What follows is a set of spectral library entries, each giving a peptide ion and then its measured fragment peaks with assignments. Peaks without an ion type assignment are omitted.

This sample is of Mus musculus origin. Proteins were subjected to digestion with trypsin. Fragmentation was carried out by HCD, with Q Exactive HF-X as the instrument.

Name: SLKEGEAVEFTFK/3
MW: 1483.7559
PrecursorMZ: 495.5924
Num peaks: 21
120.081 100 imm F
129.102 82 y1-H2O+
147.113 48 y1+
173.129 59 a2+
201.124 20 b2+
221.129 10 internal-FT-CO
249.123 12 internal-FT
294.181 41 y2+
360.155 14 internal-EFT-H2O
378.169 9 internal-EFT
395.229 24 y3+
444.210 11 internal-KEGE
524.291 6 y4-H2O+
542.297 35 y4+
644.323 17 b6+
653.329 17 y5-H2O+
671.340 57 y5+
697.352 11 b7-H2O+
715.361 28 b7+
770.408 15 y6+
814.431 3 b8+
Assignment confidence: very strong

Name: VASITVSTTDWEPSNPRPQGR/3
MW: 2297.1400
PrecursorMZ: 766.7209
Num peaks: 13
171.113 20 b2+
175.119 14 y1+
240.134 26 b3-H2O+
258.144 21 b3+
353.219 10 b4-H2O+
504.770 26 y9++
662.331 61 y11++
770.367 21 y13++
820.892 28 y14++
864.408 100 y15++
913.942 46 y16++
964.467 85 y17++
1064.523 28 y19++
Assignment confidence: very strong